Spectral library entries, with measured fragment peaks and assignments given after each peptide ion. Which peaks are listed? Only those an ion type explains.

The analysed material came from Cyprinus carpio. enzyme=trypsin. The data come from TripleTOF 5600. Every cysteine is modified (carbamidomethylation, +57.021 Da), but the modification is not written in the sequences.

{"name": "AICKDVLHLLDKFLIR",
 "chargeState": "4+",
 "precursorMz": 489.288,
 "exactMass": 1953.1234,
 "data": {"110.071": [461, "Imm-H"],"120.079": [114, "Imm-F"],"157.132": [402, "a2+"],"175.119": [232, "y1+"],"223.155": [133, "LH-CO internal"],"251.150": [373, "LH internal"],"271.174": [115, "y2-NH3+"],"288.202": [518, "y2+"],"345.158": [168, "b3+"],"384.262": [108, "y3-NH3+"],"401.288": [841, "y3+"],"456.285": [112, "y11+++"],"509.324": [112, "y8++"],"548.354": [999, "y4+"],"577.855": [218, "y9++"],"676.452": [614, "y5+"],"687.343": [155, "b6+"],"741.443": [230, "y12++"],"791.479": [700, "y6+"],"800.422": [160, "b7+"],"904.560": [530, "y7+"],"1154.698": [209, "y9+"],"1770.002": [151, "y14+"]}}
ID confidence: 99%